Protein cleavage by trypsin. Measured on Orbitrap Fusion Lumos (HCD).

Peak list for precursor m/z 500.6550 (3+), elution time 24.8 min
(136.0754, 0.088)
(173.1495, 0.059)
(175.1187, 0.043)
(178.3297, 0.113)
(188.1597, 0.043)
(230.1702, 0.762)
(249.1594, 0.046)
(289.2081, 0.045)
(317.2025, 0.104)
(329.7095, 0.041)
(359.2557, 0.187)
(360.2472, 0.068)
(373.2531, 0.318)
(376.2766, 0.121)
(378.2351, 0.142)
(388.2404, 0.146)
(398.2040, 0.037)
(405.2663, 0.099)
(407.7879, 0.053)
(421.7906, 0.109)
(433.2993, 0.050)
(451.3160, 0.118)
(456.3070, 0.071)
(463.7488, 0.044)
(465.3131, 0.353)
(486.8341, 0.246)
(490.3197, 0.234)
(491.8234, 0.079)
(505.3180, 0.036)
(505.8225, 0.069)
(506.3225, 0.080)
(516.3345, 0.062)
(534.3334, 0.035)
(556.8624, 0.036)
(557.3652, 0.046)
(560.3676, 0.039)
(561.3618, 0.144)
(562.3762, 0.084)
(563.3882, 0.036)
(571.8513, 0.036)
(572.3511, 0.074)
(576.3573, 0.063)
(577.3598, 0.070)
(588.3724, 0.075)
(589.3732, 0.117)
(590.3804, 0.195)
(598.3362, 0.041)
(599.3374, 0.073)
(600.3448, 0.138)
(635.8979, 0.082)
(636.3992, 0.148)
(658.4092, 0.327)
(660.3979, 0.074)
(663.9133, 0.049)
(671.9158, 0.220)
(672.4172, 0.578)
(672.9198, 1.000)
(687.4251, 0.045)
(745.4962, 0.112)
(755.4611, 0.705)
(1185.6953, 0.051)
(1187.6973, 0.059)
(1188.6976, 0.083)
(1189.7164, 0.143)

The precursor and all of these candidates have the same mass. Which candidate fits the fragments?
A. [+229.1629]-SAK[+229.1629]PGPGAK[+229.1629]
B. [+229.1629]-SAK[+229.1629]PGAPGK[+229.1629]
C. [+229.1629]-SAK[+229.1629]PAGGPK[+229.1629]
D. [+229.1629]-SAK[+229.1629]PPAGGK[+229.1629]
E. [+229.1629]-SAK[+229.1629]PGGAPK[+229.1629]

(D)
Match counts for b and y ions: 10 for A, 12 for B, 10 for C, 15 for D and 10 for E.

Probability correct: 99%
Fragment assignments: 376.28: y1, 433.30: y2, 490.32: y3, 561.36: y4, 658.41: y5, 329.71: y5²⁺, 755.46: y6, 378.24: y6²⁺, 556.86: y7²⁺, 317.20: b1, 388.24: b2, 745.50: b3, 373.25: b3²⁺, 505.82: b6²⁺, 534.33: b7²⁺, 359.26: y1-NH3, 289.21: a1, 360.25: a2, 230.17: whole tag, 506.32: b6²⁺ 13C, 557.37: y7²⁺ 13C